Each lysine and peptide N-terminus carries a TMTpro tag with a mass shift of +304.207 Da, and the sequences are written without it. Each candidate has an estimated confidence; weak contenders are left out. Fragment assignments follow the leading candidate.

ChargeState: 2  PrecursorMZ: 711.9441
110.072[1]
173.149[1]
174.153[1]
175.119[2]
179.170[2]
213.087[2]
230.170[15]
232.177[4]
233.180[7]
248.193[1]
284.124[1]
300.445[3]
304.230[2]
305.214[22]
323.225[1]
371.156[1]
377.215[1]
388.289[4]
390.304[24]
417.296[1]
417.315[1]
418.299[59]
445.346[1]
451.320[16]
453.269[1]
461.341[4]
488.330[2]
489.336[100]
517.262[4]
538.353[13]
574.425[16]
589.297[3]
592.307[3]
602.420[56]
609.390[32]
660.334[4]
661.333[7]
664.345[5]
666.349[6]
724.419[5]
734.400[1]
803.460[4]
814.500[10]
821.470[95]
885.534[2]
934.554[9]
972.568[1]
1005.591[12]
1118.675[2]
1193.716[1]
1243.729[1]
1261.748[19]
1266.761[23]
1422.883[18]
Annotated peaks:
PD internal: 213.09
PDA internal: 284.12
whole tag: 305.21
PDAS internal: 371.16
a_1+: 390.30
b_1+: 418.30
y_1+: 451.32
a_2+: 461.34
b_2+: 489.34
y_2+: 538.35
a_3+: 574.43
b_3+: 602.42
y_3+: 609.39
y_4+: 724.42
y_5-H2O+: 803.46
b_5+: 814.50
y_5+: 821.47
b_6+: 885.53
y_6+: 934.55
b_7+: 972.57
y_7+: 1005.59
precursor+: 1422.88
Proposed sequence: IAIPDASK
Probability correct: 99%
Mods: only the fixed ones
Elemental formula: C52[13C]14H113N11[15N]4O18
Calculated mass: 1421.8739 Da
Precursor error: -0.2 ppm
Matched intensity: 79%
Bonds covered: 7 of 7
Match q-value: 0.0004
Protein's organism: Homo sapiens
Order not shown by the fragments: none

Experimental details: Biological source: Homo sapiens. Proteins were digested with trypsin. The mass spectrometer was Q Exactive HF-X. Multiply charged fragments may be listed at their singly charged m/z, since the data were charge-deconvoluted.